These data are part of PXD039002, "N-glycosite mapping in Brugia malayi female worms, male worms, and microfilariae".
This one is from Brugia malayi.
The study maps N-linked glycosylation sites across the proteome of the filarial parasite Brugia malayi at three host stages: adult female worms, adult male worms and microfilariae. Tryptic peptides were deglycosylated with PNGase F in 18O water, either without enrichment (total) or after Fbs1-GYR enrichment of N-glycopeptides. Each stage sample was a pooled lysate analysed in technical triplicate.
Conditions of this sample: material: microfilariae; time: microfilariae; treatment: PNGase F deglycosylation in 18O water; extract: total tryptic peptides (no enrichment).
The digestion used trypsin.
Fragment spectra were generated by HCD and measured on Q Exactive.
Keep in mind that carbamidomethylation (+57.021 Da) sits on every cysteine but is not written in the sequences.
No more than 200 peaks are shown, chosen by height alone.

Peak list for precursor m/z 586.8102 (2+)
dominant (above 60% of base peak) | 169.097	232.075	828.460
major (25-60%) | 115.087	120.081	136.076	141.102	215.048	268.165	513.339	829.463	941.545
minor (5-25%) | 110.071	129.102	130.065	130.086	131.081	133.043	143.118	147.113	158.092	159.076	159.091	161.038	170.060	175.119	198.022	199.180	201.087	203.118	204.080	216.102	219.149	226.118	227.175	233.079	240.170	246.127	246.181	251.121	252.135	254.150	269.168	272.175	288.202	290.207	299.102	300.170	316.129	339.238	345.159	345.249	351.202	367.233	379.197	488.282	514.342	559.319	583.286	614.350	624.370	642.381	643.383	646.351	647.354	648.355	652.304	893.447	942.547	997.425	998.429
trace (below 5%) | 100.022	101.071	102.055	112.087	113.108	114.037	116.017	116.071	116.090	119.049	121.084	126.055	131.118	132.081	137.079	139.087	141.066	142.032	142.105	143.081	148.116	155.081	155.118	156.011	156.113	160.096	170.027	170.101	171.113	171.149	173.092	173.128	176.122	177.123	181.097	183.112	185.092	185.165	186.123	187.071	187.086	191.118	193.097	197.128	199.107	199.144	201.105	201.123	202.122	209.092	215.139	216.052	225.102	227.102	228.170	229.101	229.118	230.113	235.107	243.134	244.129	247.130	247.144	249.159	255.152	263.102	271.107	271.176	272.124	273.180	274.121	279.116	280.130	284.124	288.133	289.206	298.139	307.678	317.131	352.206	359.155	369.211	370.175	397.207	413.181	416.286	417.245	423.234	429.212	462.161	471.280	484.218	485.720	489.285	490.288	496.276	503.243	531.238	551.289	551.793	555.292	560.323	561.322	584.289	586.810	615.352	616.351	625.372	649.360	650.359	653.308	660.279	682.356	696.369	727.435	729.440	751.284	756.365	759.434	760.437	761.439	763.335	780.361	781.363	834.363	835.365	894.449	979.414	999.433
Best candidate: ACIWEPAVVK 99%
Modifications: only the fixed ones
Matched intensity: 41%
Residues the ladder does not order: none
Peak assignments:
Imm-E 102.055
y1-H2O 129.102
y1-NH3 130.086
Imm-C(cam) 133.043
y1 147.113
y1 isotope 148.116
Imm-W 159.091
Imm-W isotope 160.096
a2 204.080
y2-H2O 228.170
b2 232.075
b2 isotope 233.079
y2 246.181
PAV internal 268.165
PAV internal isotope 269.168
EPA-H2O internal 280.130
EPA internal 298.139
b3 345.159
y3 345.249
PAVV internal 367.233
EPAV internal 397.207
WEP internal 413.181
y4 416.286
IWE internal 429.212
y8++ 471.280
WEPA internal 484.218
a4 503.243
y5 513.339
y5 isotope 514.342
b4 531.238
y9++ 551.289
y9++ isotope 551.793
precursor++ 586.810
y6-H2O 624.370
y6-H2O isotope 625.372
y6 642.381
y6 isotope 643.383
b5 660.279
y7 828.460
y7 isotope 829.463
y8 941.545
y8 isotope 942.547